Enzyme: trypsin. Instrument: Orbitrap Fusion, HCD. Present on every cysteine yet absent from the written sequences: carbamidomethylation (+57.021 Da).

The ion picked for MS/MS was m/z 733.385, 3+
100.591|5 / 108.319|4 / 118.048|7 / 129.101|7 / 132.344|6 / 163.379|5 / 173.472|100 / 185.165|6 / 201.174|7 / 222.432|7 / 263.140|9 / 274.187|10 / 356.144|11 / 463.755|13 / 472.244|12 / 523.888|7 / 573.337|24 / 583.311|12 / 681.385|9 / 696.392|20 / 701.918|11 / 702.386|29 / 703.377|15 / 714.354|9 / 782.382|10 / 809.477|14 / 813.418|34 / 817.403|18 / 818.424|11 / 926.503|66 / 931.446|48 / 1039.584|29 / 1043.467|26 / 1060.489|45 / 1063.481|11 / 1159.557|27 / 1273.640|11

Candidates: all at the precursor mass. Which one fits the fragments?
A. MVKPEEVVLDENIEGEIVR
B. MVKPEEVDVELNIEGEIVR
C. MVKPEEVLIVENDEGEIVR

Candidate C. Matched b and y ions: 5 for A, 5 for B and 12 for C.

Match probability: 99%
Fragment matches:
b8: 926.503
y8: 931.446
y9: 1060.489
b7: 813.418
y6: 702.386
b9: 1039.584
y10: 1159.557
y9-NH3: 1043.467
y5: 573.337
y7: 817.403
b8 2+: 463.755
int. PEE: 356.144
y2: 274.187
b6: 714.354
int. PEEVLI: 681.385